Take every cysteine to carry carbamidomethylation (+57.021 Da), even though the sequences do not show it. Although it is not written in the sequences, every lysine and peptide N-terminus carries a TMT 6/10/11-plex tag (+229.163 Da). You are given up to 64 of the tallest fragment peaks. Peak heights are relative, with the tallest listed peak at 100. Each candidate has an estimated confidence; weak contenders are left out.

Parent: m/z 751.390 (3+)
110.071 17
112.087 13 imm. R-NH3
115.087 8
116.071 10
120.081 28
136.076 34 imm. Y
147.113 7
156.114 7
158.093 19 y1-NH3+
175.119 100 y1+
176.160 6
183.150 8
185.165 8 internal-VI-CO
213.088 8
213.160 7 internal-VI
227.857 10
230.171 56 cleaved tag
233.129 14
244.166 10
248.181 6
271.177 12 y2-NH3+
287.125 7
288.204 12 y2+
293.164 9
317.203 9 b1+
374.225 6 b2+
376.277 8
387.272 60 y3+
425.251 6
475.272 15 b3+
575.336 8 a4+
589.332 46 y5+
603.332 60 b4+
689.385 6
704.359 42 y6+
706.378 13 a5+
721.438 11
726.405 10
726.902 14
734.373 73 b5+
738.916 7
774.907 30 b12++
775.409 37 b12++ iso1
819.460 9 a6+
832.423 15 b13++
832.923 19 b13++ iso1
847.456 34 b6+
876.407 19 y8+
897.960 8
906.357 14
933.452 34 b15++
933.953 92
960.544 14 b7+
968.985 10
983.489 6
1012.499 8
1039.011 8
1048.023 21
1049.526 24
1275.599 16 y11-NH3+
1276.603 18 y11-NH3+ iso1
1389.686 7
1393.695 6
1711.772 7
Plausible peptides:
- SGTQMILPYRGDDSDVIR: 99%
PTMs: only the fixed ones
Elemental formula: C93[13C]4H159N26[15N]O32S
Theoretical neutral mass: 2251.1470 Da
Cleavages seen: 13 of 17
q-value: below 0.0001

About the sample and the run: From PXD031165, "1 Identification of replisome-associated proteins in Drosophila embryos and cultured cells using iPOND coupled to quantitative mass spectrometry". Sample origin: Drosophila melanogaster. Experimental condition: extract: iPOND streptavidin pull-down of EdU-labelled nascent chromatin; multiplexed conditions: EdU pulse and thymidine chase replicates. Enzyme: trypsin. Fragment ions were generated by HCD.